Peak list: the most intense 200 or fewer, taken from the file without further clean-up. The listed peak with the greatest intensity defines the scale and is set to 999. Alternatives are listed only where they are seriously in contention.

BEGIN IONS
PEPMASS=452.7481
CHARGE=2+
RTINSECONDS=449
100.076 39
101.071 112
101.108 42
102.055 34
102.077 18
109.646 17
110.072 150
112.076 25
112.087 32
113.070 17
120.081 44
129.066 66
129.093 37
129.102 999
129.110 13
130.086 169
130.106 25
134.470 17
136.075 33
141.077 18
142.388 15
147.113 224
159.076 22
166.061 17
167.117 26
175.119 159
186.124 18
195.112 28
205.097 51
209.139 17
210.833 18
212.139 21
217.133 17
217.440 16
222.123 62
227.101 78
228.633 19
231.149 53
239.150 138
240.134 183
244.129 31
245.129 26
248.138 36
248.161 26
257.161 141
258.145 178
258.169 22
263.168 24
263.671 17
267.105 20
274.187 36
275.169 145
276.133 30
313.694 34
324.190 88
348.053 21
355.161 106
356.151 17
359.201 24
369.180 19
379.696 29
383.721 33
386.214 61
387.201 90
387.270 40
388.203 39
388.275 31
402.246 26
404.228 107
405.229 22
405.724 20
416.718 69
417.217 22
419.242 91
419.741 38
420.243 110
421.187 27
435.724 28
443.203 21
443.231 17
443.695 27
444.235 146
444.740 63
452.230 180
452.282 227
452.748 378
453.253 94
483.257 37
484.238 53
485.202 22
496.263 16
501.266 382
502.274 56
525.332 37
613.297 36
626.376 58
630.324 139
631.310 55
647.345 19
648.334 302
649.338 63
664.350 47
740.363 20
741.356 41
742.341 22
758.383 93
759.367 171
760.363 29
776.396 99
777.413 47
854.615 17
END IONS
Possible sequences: {"KQFPEQK": "99%"}
Modified residues: none
Chemical formula: C41H65N11O12
Calculated monoisotopic mass: 903.4814 Da
Error: +0.3 ppm
Cleavages seen: 5 of 6
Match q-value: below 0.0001
Organism: Marchantia polymorpha
Neutral mass: 903.482 Da
Annotation: immonium Q (101.07), a1 (101.11), immonium E (102.06), immonium F (120.08), y1-H2O (129.10), y1-NH3 (130.09), y1-H2O 13C (130.11), y1 (147.11), internal FP-CO (217.13), internal PE (227.10), b2-H2O (239.15), b2-NH3 (240.13), internal FP (245.13), internal QF-CO (248.14), b2 (257.16), y2-NH3 (258.15), y2 (275.17), internal QF (276.13), internal PEQ (355.16), b6²⁺ (379.70), b3-H2O (386.21), b3-NH3 (387.20), b3-NH3 13C (388.20), b3 (404.23), b3 13C (405.23), parent-NH3²⁺ (444.24), parent-NH3²⁺ 13C (444.74), parent²⁺ (452.75), parent²⁺ 13C (453.25), y4-H2O (483.26), y4-NH3 (484.24), y4 (501.27), y4 13C (502.27), b5-NH3 (613.30), b5 (630.32), y5-NH3 (631.31), y5 (648.33), y5 13C (649.34), b6-NH3 (741.36), b6 (758.38), y6-NH3 (759.37), y6 (776.40)

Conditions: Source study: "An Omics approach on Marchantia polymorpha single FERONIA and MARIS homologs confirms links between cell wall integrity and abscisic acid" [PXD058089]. This one is from Marchantia polymorpha. Recorded for this sample: run type: fraction series; material: thallus with rhizoids; pooled conditions: Tak-1, Tak-2, Mpfer-1, Mpmri-1; extract: strong cation exchange fractionation; fraction: SCX fraction 8. The digestion used trypsin. Mass spectrometer Q Exactive Plus, fragmentation HCD.